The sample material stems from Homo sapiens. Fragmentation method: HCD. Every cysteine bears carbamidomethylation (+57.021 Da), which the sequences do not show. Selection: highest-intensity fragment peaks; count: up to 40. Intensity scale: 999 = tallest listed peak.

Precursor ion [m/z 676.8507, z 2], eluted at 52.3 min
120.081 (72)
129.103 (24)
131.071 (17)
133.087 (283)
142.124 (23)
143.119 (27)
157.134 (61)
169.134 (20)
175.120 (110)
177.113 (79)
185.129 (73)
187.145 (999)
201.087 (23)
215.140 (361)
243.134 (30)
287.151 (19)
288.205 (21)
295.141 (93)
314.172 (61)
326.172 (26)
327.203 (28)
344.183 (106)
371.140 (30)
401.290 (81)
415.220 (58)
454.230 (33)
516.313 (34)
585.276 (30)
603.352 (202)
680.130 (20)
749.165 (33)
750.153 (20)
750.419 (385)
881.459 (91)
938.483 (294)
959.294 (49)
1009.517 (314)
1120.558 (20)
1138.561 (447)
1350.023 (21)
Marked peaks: 120.081 [immonium F] | 175.120 [y1] | 187.145 [a2] | 201.087 [int. EA] | 215.140 [b2] | 243.134 [int. IE] | 288.205 [y2] | 314.172 [int. IEA] | 326.172 [b3-18] | 344.183 [b3] | 401.290 [y3] | 415.220 [b4] | 454.230 [b5-18] | 516.313 [y4] | 585.276 [b6-18] | 603.352 [y5] | 750.419 [y6] | 881.459 [y7] | 938.483 [y8] | 1009.517 [y9] | 1120.558 [y10-18] | 1138.561 [y10]
Top hit: TIEAGMFSDLIR
Reliability: very strong
Modified residues: none
Elemental formula: C59H97N15O19S
Calculated monoisotopic mass: 1351.6806 Da
Taxon: Homo sapiens
Precursor neutral mass: 1351.687 Da
Order not shown by the fragments: T1-I2